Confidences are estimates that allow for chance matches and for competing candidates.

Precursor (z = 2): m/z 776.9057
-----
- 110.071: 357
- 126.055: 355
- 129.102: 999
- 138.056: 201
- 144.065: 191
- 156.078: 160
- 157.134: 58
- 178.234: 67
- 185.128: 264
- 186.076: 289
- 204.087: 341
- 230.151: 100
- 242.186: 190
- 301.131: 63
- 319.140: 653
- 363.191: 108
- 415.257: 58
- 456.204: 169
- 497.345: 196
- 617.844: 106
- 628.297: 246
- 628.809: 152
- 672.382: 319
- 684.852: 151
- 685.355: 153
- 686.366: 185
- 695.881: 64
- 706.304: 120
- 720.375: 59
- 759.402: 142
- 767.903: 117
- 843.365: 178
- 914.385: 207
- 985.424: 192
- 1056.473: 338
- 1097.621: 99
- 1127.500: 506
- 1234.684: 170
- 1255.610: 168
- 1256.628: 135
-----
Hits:
* LAIKAAAAHSYHHY (confidence 99%)
Modifications: none
Molecular formula: C72H105N21O18
Bonds covered: 12 of 13
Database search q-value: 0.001
Protein: Cuticle protein 65-like (LOC103514026, A0A1S3DAU1)
Protein positions: 195-208
Species: Diaphorina citri
Residues the ladder does not order: S10-Y11
Peak annotations: 110.071 (H immonium), 157.134 (a2), 185.128 (b2), 301.131 (y2-H2O), 319.140 (y2), 415.257 (b9-H2O^2), 456.204 (y3), 497.345 (b5), 617.844 (b12^2), 628.297 (y11^2), 684.852 (y12^2), 685.355 (y12^2 13C), 686.366 (b13^2), 706.304 (y5), 720.375 (y13^2), 767.903 (parent-H2O^2), 843.365 (y6), 914.385 (y7), 985.424 (y8), 1056.473 (y9), 1097.621 (b11), 1127.500 (y10), 1234.684 (b12), 1255.610 (y11)

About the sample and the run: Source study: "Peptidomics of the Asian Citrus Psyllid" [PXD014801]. The sample originates from Diaphorina citri. The workflow contained no protease digestion step. These spectra were measured on Orbitrap Fusion Lumos.